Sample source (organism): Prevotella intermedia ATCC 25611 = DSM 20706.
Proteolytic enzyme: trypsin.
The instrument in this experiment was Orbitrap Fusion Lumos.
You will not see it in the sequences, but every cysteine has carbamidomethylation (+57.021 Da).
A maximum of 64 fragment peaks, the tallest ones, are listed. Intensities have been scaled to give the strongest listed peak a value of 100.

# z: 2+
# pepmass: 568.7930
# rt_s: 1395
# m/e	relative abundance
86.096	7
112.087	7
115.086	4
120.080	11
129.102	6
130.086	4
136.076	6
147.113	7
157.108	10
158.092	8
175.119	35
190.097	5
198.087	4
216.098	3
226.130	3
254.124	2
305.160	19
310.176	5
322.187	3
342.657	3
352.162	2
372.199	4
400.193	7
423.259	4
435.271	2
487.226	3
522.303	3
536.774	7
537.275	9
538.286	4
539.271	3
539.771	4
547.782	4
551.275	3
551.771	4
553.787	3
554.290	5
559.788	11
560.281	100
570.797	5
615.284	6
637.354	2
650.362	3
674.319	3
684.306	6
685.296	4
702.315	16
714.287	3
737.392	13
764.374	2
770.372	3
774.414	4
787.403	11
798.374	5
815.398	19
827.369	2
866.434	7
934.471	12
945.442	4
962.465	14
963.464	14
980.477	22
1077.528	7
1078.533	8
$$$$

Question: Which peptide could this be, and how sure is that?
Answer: RNESQSIFR (confident, 99%)

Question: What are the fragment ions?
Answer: {"86.10": "Imm-L/I", "112.09": "Imm-R-NH3", "120.08": "Imm-F", "157.11": "y1-H2O", "158.09": "y1-NH3", "175.12": "y1", "254.12": "b2-NH3", "305.16": "y2-NH3", "322.19": "y2", "342.66": "b6-H2O²⁺", "372.20": "a3", "400.19": "b3", "435.27": "y3", "487.23": "b4", "522.30": "y4", "559.79": "parent-H2O²⁺", "560.28": "parent-NH3²⁺", "615.28": "b5", "650.36": "y5", "674.32": "a6", "684.31": "b6-H2O", "702.32": "b6", "737.39": "y6", "787.40": "a7", "798.37": "b7-NH3", "815.40": "b7", "866.43": "y7", "934.47": "a8", "945.44": "b8-NH3", "962.47": "b8", "963.46": "b8 M+1", "980.48": "y8"}
Probably mixed in: GSAM(ox)HVDLYK (2+), giving y1 147.11, b3 216.10, y2 310.18, y3 423.26, y4 538.29, y5 637.35, b7 714.29, y6 774.41, b8 827.37